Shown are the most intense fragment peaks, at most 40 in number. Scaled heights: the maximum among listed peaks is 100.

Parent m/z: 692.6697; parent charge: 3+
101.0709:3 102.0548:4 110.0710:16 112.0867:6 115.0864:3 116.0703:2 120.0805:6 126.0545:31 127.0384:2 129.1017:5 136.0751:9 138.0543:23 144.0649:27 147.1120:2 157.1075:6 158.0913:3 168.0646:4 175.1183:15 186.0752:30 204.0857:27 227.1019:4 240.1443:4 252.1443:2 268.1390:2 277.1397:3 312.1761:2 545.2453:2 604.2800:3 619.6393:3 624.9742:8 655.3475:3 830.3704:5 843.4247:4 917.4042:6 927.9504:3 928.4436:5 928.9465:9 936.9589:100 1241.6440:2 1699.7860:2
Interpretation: RQQLESTISPEEYHR with O-linked sugar of composition HexNAc1 (+203.079 Da); the site is not settled, very likely, 90%
Precursor neutral mass: 2074.987 Da
Peaks accounted for:
101.0709 3 Q immonium
102.0548 4 E immonium
110.0710 16 H immonium
112.0867 6 R-17 immonium
115.0864 3 n/a
116.0703 2 n/a
120.0805 6 n/a
126.0545 31 n/a
127.0384 2 n/a
129.1017 5 n/a
136.0751 9 Y immonium
138.0543 23 oxonium HexNAc fragment
144.0649 27 oxonium HexNAc fragment
147.1120 2 n/a
157.1075 6 y1-18
158.0913 3 y1-17
168.0646 4 oxonium HexNAc-2H2O
175.1183 15 y1
186.0752 30 oxonium HexNAc-H2O
204.0857 27 oxonium HexNAc
227.1019 4 int(PE)
240.1443 4 n/a
252.1443 2 n/a
268.1390 2 b2-17
277.1397 3 n/a
312.1761 2 y2
545.2453 2 n/a
604.2800 3 y4
619.6393 3 n/a
624.9742 8 Y0^3
655.3475 3 b5
830.3704 5 y6
843.4247 4 b7
917.4042 6 y7
927.9504 3 n/a
928.4436 5 n/a
928.9465 9 n/a
936.9589 100 Y0^2
1241.6440 2 n/a
1699.7860 2 y14-17

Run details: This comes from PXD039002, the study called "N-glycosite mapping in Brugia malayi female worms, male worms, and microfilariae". Source species: Brugia malayi. Experimental condition: material: whole worms; time: adult male; treatment: PNGase F deglycosylation in 18O water; extract: total tryptic peptides (no enrichment). For digestion, trypsin was used. The experiment used Q Exactive as its mass spectrometer.